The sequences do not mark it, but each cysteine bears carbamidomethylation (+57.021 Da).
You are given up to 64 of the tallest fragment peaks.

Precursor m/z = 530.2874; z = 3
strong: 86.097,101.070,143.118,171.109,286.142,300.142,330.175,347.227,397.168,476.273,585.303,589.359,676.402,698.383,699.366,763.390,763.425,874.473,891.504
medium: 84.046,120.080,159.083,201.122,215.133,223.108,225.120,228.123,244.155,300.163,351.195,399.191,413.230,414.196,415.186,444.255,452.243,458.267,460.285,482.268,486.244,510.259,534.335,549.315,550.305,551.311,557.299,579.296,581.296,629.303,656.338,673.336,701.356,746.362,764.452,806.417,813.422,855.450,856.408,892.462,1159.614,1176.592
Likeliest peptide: GIELGDIQSSIESIK
P(correct): 0.90
PTMs: none; Elemental formula: C68H117N17O26; Theoretical neutral mass: 1587.8356 Da; Error: +3.0 ppm; Backbone bonds with an ion: 6 of 14; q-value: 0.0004; Source protein: Oxysterol-binding protein-related protein 8 (OSBPL8, Q9BZF1); Protein positions: 824-838; Protein's organism: Homo sapiens; Observed mass: 1587.840 Da; Stretches of unproven order: G1-L4, G5-I7, S13-K15
Identified fragments: 84.05 (imm(E-H2O)) | 86.10 (imm(L/I)) | 143.12 (a(2)) | 286.14 (internal LGD) | 347.23 (y(3)) | 415.19 (internal ELGD) | 452.24 (b(5)-H2O) | 458.27 (y(4)-H2O) | 476.27 (y(4)) | 589.36 (y(5)) | 698.38 (b(7)) | 701.36 (y(13)-NH3^2+) | 763.43 (y(7)) | 1176.59 (y(11))

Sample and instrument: The sample was sourced from Homo sapiens. The sample: strain: TIG-120; material: dermal fibroblast cells. The sample was digested using trypsin. Which instrument? TripleTOF 5600.